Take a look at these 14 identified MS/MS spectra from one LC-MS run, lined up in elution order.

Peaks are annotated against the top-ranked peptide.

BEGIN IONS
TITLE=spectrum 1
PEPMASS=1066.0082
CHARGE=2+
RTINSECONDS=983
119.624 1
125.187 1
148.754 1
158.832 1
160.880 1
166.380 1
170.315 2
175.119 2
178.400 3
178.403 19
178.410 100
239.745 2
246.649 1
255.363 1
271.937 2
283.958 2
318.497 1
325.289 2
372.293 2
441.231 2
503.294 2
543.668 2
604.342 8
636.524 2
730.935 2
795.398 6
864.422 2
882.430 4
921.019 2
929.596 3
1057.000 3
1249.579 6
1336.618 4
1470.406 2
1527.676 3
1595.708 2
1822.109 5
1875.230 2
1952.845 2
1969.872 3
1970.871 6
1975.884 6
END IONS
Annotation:
175.119: y1
503.294: y4
604.342: y5
795.398: b5
864.422: b6-18
882.430: b6
1057.000: p-18^2+
1249.579: y11
1336.618: y12
1527.676: b12
1595.708: y14
Possible identities:
1) (tmtpro)-SGSMQSPMSSQDTSQLR	strong
Bond coverage: 6 of 16; Source protein: von Willebrand factor A domain-containing protein 5A (VWA5A, O00534)

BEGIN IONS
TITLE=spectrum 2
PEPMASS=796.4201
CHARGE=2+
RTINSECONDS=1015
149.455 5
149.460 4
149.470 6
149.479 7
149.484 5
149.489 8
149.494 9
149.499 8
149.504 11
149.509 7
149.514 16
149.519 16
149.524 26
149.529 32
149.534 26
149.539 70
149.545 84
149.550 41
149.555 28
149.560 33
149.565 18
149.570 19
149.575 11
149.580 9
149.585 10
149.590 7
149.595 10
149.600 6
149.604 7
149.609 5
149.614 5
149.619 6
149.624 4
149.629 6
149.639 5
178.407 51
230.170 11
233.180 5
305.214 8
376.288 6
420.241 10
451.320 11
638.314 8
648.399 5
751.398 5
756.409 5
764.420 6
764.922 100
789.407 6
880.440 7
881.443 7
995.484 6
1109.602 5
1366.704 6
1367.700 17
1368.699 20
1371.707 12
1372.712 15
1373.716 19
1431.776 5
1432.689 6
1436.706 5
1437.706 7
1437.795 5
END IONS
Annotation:
305.214: intact tag
420.241: b1
451.320: y1
638.314: b3
648.399: y3-64
751.398: b4
764.420: p-64^2+
880.440: b5
881.443: b5 isotope
Possible identities:
1) (tmtpro)-DSMIENM(ox)K(tmtpro)	strong
Bond coverage: 5 of 7; Source protein: General vesicular transport factor p115 (USO1, O60763)

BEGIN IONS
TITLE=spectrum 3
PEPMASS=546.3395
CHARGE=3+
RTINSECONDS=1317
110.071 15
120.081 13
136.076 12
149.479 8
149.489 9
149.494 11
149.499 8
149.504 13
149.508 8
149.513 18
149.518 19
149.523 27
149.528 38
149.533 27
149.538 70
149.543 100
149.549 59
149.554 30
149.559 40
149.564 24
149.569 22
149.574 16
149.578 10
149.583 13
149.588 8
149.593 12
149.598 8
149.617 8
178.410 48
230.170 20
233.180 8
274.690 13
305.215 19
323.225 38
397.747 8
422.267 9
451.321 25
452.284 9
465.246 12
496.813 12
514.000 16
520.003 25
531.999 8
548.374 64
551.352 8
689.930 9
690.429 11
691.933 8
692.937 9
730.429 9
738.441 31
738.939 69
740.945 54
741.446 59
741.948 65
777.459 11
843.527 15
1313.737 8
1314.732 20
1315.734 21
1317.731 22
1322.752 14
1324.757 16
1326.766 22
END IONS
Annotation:
120.081: F immonium
274.690: y2^2+
305.215: intact tag
397.747: b4^2+
422.267: y5^2+
451.321: y1
452.284: b1
548.374: y2
551.352: b2
777.459: b4-17
843.527: y5
Possible identities:
1) (tmtpro)-FVSRPPTPK(tmtpro)	strong
Bond coverage: 5 of 8; Source protein: Probable JmjC domain-containing histone demethylation protein 2C (JMJD1C, Q15652)

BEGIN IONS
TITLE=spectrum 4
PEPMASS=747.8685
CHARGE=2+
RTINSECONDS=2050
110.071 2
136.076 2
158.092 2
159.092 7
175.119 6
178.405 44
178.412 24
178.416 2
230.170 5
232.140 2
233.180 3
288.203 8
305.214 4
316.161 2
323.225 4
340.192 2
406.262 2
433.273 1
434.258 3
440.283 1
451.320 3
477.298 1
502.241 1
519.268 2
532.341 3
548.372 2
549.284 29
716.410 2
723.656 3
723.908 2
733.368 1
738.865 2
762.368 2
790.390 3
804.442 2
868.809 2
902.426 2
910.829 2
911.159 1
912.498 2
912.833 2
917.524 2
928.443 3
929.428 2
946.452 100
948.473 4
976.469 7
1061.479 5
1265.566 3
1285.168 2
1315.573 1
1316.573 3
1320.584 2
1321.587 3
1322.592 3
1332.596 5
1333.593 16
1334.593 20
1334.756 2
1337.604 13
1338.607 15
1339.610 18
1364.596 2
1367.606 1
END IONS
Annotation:
158.092: y1-17
159.092: W immonium
175.119: y1
232.140: y2
305.214: intact tag
316.161: y3-17
406.262: a1
434.258: b1
502.241: y4-17
519.268: y4
549.284: b2
733.368: b4
738.865: p-18^2+
762.368: y6
790.390: b5
928.443: y8-18
929.428: y8-17
946.452: y8
948.473: a6
976.469: b6
1061.479: y9
Possible identities:
1) (tmtpro)-EDPSGWWTGR	very strong
Bond coverage: 7 of 9; Source protein: Unconventional myosin-Ie (MYO1E, Q12965)

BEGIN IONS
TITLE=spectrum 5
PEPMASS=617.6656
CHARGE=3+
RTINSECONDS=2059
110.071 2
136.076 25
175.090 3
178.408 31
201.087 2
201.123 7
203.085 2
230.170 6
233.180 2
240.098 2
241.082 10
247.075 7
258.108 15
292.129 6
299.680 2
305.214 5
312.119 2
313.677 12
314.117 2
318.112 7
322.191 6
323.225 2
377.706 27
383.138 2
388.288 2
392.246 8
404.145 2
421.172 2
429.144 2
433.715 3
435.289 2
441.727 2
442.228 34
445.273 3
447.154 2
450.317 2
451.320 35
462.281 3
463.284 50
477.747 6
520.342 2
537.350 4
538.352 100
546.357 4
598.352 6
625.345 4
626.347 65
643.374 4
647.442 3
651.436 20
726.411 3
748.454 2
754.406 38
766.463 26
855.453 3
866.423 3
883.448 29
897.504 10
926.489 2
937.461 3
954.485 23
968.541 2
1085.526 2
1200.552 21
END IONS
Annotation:
136.076: Y immonium
175.090: int AM-28
201.087: int EA
201.123: int IS
203.085: int AM
240.098: int QE-18
247.075: int MD
258.108: int QE
292.129: int YQ
305.214: intact tag
318.112: int AMD
392.246: b1
421.172: int YQE
435.289: a2
445.273: b2-18
447.154: int EAMD
451.320: y1
463.284: b2
520.342: y2-18
538.352: y2
598.352: a3
626.347: b3
651.436: y3
726.411: a4
748.454: y4-18
754.406: b4
766.463: y4
855.453: a5
866.423: b5-17
883.448: b5
897.504: y5
926.489: a6
937.461: b6-17
954.485: b6
968.541: y6
1085.526: b7
1200.552: b8
Possible identities:
1) (tmtpro)-SAYQEAMDISK(tmtpro)	very strong
Bond coverage: 10 of 10; Source protein: 14-3-3 protein sigma (SFN, P31947)

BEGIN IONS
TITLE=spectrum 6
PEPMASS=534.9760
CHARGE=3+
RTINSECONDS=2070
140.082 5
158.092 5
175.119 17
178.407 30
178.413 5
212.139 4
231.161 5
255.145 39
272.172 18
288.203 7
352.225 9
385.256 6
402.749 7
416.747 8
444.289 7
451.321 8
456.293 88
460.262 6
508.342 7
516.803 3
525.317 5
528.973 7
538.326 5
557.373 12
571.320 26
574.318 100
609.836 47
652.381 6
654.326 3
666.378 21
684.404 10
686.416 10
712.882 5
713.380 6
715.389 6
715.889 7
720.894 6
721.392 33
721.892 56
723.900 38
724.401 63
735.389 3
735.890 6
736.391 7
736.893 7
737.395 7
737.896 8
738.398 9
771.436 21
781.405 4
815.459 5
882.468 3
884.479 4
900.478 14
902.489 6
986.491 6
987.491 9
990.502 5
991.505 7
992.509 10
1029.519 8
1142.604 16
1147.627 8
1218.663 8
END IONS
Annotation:
158.092: y1-17
175.119: y1
231.161: b1^2+
255.145: y2-17
272.172: y2
352.225: b3^2+
385.256: y3
416.747: b4^2+
456.293: y4
460.262: b5^2+
516.803: b6^2+
528.973: p-18^3+
557.373: b2-17
571.320: y5
574.318: b7^2+
609.836: b8^2+
666.378: b9^2+
684.404: y6
686.416: b3-17
771.436: y7
815.459: b4-17
882.468: y8-18
900.478: y8
902.489: b5-17
1029.519: y9
1142.604: y10
1147.627: b7
1218.663: b8
Possible identities:
1) (tmtpro)-RLEESLDALPR	very strong
Bond coverage: 10 of 10; Source protein: Rho family-interacting cell polarization regulator 1 (RIPOR1, Q6ZS17)

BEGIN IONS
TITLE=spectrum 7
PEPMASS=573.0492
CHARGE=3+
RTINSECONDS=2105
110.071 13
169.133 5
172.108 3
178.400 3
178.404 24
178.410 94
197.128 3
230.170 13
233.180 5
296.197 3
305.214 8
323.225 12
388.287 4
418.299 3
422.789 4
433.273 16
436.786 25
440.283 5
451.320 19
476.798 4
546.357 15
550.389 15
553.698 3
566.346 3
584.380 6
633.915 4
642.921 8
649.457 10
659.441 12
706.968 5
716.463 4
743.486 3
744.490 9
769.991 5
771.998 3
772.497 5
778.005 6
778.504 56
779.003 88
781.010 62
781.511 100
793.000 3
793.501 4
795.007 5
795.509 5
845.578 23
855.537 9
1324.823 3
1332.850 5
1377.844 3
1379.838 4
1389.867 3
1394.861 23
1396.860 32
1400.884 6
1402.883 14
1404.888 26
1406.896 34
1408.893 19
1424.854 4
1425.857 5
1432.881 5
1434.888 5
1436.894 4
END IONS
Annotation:
305.214: intact tag
433.273: b1
436.786: b5^2+
451.320: y1
476.798: b6-17^2+
546.357: b2
550.389: y2
584.380: b8^2+
633.915: b9^2+
649.457: y3
659.441: b3
716.463: b4
845.578: y5
855.537: b5-17
Possible identities:
1) (tmtpro)-QIIGRPVVVK(tmtpro)	very strong
Bond coverage: 8 of 9; Source protein: U6 snRNA-associated Sm-like protein LSm6 (LSM6, P62312)

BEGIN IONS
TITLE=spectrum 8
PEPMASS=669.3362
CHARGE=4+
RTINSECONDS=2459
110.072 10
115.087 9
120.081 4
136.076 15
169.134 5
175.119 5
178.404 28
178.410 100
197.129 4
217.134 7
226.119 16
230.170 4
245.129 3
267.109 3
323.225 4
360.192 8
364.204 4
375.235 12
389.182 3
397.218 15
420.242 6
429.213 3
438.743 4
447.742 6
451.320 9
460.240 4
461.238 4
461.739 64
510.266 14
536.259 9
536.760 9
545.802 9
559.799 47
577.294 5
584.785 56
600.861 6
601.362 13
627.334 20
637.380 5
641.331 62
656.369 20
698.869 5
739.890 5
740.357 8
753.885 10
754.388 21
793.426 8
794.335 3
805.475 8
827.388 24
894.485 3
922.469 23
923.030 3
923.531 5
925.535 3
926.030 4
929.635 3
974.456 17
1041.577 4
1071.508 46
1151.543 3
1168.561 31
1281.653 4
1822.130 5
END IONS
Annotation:
110.072: H immonium
120.081: F immonium
136.076: Y immonium
169.134: int PV-28
175.119: y1
197.129: int PV
217.134: int PF-28
226.119: int PQ
245.129: int PF
267.109: int HE
360.192: int PVY
375.235: y3
389.182: int YPQ
397.218: b4^2+
420.242: b1
429.213: int PPFS
460.240: b9^3+
461.739: b5^2+
510.266: b6^2+
536.259: y9^2+
536.760: y9^2+ isotope
559.799: b7^2+
577.294: y5
584.785: y10^2+
641.331: b8^2+
656.369: b3
740.357: y6
753.885: b10^2+
793.426: b4
827.388: y7
922.469: b5
974.456: y8
1071.508: y9
1151.543: y10-17
1168.561: y10
1281.653: b8
Possible identities:
1) (tmtpro)-DVHHEPVYPQPPFSYSDLSR	very strong
Bond coverage: 16 of 19; Source protein: DNA polymerase alpha subunit B (POLA2, Q14181)

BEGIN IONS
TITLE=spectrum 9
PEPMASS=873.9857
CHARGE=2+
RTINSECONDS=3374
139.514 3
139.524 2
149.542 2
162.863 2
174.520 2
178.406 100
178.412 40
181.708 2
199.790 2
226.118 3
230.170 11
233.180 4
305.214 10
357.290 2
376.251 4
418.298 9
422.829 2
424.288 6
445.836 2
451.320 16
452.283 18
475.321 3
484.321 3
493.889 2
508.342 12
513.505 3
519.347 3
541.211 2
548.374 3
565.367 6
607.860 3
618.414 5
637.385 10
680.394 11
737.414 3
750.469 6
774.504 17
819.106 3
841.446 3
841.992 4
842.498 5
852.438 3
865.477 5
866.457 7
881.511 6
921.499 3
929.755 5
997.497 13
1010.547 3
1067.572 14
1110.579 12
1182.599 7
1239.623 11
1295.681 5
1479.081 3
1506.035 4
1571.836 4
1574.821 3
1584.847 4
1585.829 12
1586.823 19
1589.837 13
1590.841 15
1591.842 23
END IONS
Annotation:
305.214: intact tag
424.288: a1
451.320: y1
452.283: b1
508.342: y2
565.367: b2
637.385: y3
680.394: b3
737.414: b4
750.469: y4
865.477: p-17^2+
866.457: b5
881.511: y5
997.497: b6
1010.547: y6
1067.572: y7
1110.579: b7
1182.599: y8
1239.623: b8
1295.681: y9
Possible identities:
1) (tmtpro)-FIDGEMIEGK(tmtpro)	very strong
Bond coverage: 9 of 9; Source protein: Histone-lysine N-methyltransferase SETD7 (SETD7, Q8WTS6)

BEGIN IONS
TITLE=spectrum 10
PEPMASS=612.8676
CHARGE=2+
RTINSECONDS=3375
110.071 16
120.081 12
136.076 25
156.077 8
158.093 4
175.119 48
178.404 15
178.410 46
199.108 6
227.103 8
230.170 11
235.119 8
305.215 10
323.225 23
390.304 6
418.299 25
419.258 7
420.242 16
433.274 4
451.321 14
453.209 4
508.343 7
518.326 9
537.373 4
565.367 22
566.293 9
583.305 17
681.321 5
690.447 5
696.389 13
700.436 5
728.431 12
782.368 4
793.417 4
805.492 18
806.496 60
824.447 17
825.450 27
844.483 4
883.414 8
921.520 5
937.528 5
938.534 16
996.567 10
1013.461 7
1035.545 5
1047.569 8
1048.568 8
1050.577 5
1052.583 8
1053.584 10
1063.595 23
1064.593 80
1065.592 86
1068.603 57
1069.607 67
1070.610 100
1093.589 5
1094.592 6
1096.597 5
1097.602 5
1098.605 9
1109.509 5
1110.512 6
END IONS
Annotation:
136.076: Y immonium
158.093: y1-17
175.119: y1
305.215: intact tag
420.242: b1
583.305: b2
696.389: b3
805.492: y6
824.447: b4
937.528: b5
Possible identities:
1) (tmtpro)-DYLQLLR	strong
Bond coverage: 6 of 6; Source protein: SLC35A4 upstream open reading frame protein (SLC35A4, L0R6Q1)

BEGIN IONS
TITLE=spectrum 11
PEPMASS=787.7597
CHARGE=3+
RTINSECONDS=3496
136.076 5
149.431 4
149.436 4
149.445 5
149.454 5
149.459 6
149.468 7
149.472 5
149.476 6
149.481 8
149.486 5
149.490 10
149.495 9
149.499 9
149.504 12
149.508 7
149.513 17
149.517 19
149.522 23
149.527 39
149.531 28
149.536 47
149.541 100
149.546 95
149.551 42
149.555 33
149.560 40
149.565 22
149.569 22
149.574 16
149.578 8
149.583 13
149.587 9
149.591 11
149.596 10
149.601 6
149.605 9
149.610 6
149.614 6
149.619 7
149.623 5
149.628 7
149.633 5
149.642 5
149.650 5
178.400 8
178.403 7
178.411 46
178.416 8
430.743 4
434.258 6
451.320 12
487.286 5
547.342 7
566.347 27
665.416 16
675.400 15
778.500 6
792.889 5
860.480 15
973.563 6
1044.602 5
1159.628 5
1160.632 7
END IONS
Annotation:
136.076: Y immonium
434.258: b1
451.320: y1
547.342: b2
566.347: y2
665.416: y3
675.400: b3
778.500: y4
860.480: b5
973.563: b6
1044.602: b7
1159.628: b8
1160.632: b8 isotope
Possible identities:
1) (tmtpro)-ELQGQLADYNM(ox)LVDK(tmtpro)	strong
Bond coverage: 11 of 14; Source protein: Intraflagellar transport protein 74 homolog (IFT74, Q96LB3)

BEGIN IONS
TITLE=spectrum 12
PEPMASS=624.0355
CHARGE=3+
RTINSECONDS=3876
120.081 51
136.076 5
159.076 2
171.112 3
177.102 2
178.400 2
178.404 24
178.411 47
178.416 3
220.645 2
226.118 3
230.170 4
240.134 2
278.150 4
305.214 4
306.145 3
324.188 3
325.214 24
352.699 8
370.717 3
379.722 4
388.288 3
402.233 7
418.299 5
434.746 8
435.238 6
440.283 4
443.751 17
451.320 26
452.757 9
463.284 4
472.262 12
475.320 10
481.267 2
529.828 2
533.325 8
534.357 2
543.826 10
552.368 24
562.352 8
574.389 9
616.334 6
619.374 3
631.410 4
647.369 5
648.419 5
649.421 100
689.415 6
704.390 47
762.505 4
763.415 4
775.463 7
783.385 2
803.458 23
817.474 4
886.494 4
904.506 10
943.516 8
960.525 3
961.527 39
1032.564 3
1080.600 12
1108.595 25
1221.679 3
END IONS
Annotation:
120.081: F immonium
159.076: int TG
305.214: intact tag
306.145: int TGF
325.214: y3^2+
418.299: b1
451.320: y1
533.325: b2
534.357: y2-18
552.368: y2
619.374: a3
631.410: y3-18
647.369: b3
649.421: y3
704.390: b4
762.505: y4
775.463: a5
803.458: b5
886.494: b6-18
904.506: b6
943.516: b7-18
961.527: b7
1080.600: a8
1108.595: b8
1221.679: b9
Possible identities:
1) (tmtpro)-LDNGVTGFIPTK(tmtpro)	very strong
Bond coverage: 11 of 11; Source protein: Transcription elongation factor SPT6 (SUPT6H, Q7KZ85)

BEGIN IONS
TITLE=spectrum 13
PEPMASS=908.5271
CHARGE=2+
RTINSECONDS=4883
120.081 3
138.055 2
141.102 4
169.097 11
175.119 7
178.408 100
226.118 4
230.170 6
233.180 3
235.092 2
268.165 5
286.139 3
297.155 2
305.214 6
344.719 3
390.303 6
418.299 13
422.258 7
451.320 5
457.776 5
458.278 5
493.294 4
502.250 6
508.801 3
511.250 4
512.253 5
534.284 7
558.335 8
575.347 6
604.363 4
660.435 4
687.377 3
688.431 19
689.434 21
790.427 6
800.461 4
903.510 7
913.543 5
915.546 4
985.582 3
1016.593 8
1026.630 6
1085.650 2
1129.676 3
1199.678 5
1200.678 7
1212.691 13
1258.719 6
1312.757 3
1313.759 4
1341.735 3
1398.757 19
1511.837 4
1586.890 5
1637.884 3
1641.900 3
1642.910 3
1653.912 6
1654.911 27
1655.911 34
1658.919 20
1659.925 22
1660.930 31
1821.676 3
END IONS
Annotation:
175.119: y1
305.214: intact tag
390.303: a1
418.299: b1
558.335: y5
604.363: b3
687.377: y6
790.427: b5
800.461: y7
903.510: b6
913.543: y8
1016.593: b7
1026.630: y9
1129.676: b8
1212.691: y11
1258.719: b9
1341.735: y12
1398.757: y13
Possible identities:
1) (tmtpro)-LGEGELLLEVQGVR	very strong
Bond coverage: 9 of 13; Source protein: Membrane-associated guanylate kinase, WW and PDZ domain-containing protein 1 (MAGI1, Q96QZ7)

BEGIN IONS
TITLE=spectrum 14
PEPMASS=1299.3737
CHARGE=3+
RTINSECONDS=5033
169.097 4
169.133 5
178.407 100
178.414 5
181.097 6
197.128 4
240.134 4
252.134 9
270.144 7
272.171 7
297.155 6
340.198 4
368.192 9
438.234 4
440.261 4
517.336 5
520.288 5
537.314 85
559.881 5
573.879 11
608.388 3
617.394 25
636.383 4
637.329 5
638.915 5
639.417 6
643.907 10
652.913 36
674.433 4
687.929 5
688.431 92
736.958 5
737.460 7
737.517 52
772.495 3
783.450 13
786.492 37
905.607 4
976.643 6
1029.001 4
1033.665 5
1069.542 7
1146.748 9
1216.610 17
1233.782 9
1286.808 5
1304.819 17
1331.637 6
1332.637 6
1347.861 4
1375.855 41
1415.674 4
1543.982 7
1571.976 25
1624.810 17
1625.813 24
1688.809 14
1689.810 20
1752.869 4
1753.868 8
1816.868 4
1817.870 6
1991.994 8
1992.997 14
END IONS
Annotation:
169.097: int PA
169.133: int PV-28
197.128: int PV
240.134: int PAA
252.134: int PTA-18
270.144: int PTA
272.171: y2
297.155: int PAAG
368.192: int PAAGA
438.234: int PTAPA
440.261: y4
517.336: b5^2+
520.288: y5-17
537.314: y5
573.879: b6^2+
608.388: b7-18^2+
617.394: b7^2+
636.383: y6
643.907: b8-18^2+
652.913: b8^2+
688.431: b9^2+
736.958: b10^2+
737.460: b10^2+ isotope
737.517: b1
783.450: y7
786.492: b11^2+
905.607: b3
976.643: b4
1033.665: b5
1069.542: y10
1146.748: b6
1216.610: y11
1233.782: b7
1286.808: b8-18
1304.819: b8
1331.637: y12
1332.637: y12 isotope
1347.861: a9
1375.855: b9
1543.982: a11
1571.976: b11
1624.810: y15-64
1625.813: y15-64 isotope
1688.809: y15
1689.810: y15 isotope
1752.869: y17-64
1816.868: y17
1817.870: y17 isotope
1991.994: y20-64
1992.997: y20-64 isotope
Possible identities:
1) (tmtpro)-K(tmtpro)PAAGLSAAPVPTAPAAGAPLM(ox)DFGNDFVPPAPR	very strong
Bond coverage: 20 of 33; Source protein: Reticulon-4 (RTN4, Q9NQC3)

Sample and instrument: The sample comes from Homo sapiens. Sample details: strain: HCT116; material: cell lysate; extract: soluble fraction after 48-58 °C heat gradient; multiplexed treatments: water control, O-acetyl-ADP-ribose, ADP-ribose, nicotinamide, NAD, AMP (1 mM each). The protease here was trypsin. Note that the data were acquired on Orbitrap Fusion Lumos with HCD fragmentation.